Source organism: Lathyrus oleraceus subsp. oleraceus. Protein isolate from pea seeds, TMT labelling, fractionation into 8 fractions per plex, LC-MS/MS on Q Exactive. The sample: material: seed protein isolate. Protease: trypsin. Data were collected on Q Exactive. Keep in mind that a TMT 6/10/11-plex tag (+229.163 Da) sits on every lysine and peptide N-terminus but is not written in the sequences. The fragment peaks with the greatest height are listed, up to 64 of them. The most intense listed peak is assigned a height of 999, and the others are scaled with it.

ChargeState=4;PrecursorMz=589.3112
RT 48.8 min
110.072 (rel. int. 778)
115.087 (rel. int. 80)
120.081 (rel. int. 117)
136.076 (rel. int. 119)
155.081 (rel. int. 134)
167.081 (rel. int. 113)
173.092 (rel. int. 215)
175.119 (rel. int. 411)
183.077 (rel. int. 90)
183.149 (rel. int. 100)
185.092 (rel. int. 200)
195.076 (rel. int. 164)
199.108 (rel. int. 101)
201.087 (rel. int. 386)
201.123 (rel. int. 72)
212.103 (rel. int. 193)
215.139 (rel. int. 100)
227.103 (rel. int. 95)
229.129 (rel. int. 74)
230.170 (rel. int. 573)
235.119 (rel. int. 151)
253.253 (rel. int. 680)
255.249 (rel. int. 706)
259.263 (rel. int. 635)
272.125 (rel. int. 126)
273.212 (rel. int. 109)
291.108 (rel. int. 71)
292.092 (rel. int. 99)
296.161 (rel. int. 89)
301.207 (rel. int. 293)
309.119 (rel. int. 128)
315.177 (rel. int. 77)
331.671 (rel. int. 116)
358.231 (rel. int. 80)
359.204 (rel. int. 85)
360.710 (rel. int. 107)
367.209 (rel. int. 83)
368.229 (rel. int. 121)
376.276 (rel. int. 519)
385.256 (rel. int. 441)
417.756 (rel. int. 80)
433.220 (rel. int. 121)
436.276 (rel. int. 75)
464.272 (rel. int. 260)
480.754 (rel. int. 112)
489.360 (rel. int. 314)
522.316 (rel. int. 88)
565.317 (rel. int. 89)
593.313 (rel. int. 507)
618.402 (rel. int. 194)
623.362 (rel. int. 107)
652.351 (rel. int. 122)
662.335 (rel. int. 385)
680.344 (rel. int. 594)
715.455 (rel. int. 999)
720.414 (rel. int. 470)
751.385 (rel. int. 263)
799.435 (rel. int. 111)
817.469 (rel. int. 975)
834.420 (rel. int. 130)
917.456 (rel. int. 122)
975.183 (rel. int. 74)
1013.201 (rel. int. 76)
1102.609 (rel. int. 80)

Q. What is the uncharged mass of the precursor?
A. By the relation M = (m/z − 1.00728) × 4, M is 2353.216 Da.

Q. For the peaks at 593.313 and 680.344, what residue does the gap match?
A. Gap: 87.031 | Match: serine (S) | Residue mass: 87.032

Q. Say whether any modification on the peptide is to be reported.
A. No modifications to list.

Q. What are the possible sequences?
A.
  AYESATTAAEAELPPTHPIR | 99%

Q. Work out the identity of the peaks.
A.
| m/z | ion |
|---|---|
| 110.072 | imm(H) |
| 136.076 | imm(Y) |
| 155.081 | internal AT-H2O |
| 173.092 | internal AT |
| 175.119 | y1 |
| 183.077 | internal AE-H2O |
| 199.108 | internal PT |
| 201.087 | internal AE |
| 230.170 | whole tag |
| 235.119 | internal HP |
| 272.125 | internal AAE |
| 273.212 | a1 |
| 296.161 | internal PPT |
| 301.207 | b1 |
| 360.710 | y6^2 |
| 368.229 | y3-NH3 |
| 385.256 | y3 |
| 433.220 | internal PPTH |
| 436.276 | a2 |
| 464.272 | b2 |
| 522.316 | y4 |
| 565.317 | a3 |
| 593.313 | b3 |
| 623.362 | y5 |
| 652.351 | a4 |
| 662.335 | b4-H2O |
| 680.344 | b4 |
| 720.414 | y6 |
| 751.385 | b5 |
| 817.469 | y7 |
| 834.420 | b6-H2O |